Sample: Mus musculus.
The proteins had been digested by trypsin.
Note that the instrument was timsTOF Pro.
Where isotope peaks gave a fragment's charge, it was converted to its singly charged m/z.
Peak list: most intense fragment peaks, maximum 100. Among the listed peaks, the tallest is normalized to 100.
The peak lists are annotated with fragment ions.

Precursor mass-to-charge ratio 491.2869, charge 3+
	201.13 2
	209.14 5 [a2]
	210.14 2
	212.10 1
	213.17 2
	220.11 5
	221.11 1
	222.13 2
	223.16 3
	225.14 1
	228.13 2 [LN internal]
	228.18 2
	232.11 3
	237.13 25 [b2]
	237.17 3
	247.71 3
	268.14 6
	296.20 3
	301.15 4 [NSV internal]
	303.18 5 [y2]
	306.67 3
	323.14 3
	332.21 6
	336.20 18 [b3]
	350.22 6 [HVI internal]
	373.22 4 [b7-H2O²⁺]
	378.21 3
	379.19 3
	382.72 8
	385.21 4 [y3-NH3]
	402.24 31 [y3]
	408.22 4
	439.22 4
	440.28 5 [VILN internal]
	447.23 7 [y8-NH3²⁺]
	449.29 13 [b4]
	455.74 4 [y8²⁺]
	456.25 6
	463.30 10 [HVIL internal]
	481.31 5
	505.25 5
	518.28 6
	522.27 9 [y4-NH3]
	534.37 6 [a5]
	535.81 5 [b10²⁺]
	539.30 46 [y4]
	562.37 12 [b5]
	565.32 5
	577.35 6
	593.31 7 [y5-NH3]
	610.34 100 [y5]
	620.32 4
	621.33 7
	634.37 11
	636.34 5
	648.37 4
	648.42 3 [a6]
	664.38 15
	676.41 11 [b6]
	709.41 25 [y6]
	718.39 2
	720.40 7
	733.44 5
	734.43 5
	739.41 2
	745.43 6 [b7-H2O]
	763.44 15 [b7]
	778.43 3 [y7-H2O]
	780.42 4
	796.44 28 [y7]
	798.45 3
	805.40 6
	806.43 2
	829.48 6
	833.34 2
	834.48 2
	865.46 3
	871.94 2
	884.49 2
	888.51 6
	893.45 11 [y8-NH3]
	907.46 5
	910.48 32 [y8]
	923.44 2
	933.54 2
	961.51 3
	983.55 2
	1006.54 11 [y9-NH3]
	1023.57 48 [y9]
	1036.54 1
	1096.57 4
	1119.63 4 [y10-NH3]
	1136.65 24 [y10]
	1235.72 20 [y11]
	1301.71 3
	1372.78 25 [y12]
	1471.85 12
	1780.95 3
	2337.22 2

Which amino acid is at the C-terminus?
Arginine [R].

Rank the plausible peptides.
VHVILNSVAHVQR (99%)

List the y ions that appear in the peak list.
y2, y3, y4, y5, y6, y7, y8, y9, y10, y11 and y12.